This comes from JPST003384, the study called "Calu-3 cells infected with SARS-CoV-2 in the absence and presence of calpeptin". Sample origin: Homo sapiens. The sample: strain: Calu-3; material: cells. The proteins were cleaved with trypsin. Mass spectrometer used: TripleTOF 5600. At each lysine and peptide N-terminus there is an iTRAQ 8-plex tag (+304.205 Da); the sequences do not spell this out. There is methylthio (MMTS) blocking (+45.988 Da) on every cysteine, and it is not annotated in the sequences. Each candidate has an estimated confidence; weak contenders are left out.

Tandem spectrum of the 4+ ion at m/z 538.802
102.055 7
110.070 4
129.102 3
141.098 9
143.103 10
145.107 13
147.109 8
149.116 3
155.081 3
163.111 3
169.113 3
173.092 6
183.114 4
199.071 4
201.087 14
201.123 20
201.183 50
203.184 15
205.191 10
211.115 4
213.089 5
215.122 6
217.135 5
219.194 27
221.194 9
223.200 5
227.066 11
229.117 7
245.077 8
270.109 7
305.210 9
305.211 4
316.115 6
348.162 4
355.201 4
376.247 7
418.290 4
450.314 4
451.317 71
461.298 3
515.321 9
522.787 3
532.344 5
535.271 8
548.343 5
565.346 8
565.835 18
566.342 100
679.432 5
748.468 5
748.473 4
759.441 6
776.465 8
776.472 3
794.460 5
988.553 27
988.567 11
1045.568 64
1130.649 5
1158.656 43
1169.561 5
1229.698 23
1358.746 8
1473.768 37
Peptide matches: {"ARPFPDGLAEDIDK": "secure"}
Matched intensity: 63%
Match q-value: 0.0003
Protein: Elongation factor 2 (EEF2, P13639)
Organism: Homo sapiens
Observed mass: 2151.179 Da
Labelled peaks:
- E immonium, 102.055
- int AE-CO, 173.092
- int AE, 201.087
- int DI-CO, 201.123
- int PD, 213.089
- int ED-H2O, 227.066
- int DI, 229.117
- int ED, 245.077
- int PDG, 270.109
- whole tag, 305.211
- int AED, 316.115
- b1, 376.247
- y1, 451.317
- b2-NH3, 515.321
- b2, 532.344
- y2-H2O, 548.343
- y2, 566.342
- y3, 679.432
- a4, 748.473
- b4-NH3, 759.441
- b4, 776.472
- y4, 794.460
- b6, 988.553
- b7, 1045.568
- b8, 1158.656
- b9, 1229.698
- b10, 1358.746
- b11, 1473.768